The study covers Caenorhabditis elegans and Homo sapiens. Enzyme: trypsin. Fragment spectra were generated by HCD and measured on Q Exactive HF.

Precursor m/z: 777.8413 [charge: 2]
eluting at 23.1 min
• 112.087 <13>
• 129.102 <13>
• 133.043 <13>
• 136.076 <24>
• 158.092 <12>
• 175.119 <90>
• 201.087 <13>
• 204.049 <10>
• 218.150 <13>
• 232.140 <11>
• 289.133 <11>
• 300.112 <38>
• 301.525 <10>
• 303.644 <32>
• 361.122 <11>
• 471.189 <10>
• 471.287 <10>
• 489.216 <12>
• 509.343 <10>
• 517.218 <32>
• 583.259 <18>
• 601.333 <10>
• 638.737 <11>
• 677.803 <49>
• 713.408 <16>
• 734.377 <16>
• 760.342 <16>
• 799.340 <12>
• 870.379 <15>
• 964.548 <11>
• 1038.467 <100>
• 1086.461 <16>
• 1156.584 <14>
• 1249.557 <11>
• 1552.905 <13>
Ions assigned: [(1038.467, "y9+"), (175.119, "y1+"), (677.803, "y11++"), (517.218, "b4+"), (136.076, "imm. Y"), (583.259, "y4+"), (1086.461, "b10+"), (870.379, "y7+"), (112.087, "imm. R-NH3"), (201.087, "b2+"), (133.043, "imm. C(cam)"), (799.340, "y6+"), (158.092, "y1-NH3+"), (361.122, "b3+"), (289.133, "y2-NH3+")]
Rank 1: AEC(cam)RPAASENYMR
Certainty: 0.99
Modifications: carbamidomethylation on C3 | Chemical formula: C62H99N21O22S2 | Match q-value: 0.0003 | Protein: General transcription factor IIF subunit 2 (GTF2F2, P13984) | Protein positions: 114-126 | Protein's organism: Homo sapiens | Order not fixed by the main ion series: A1-E2, P5-A6, S8-E9, Y11-M12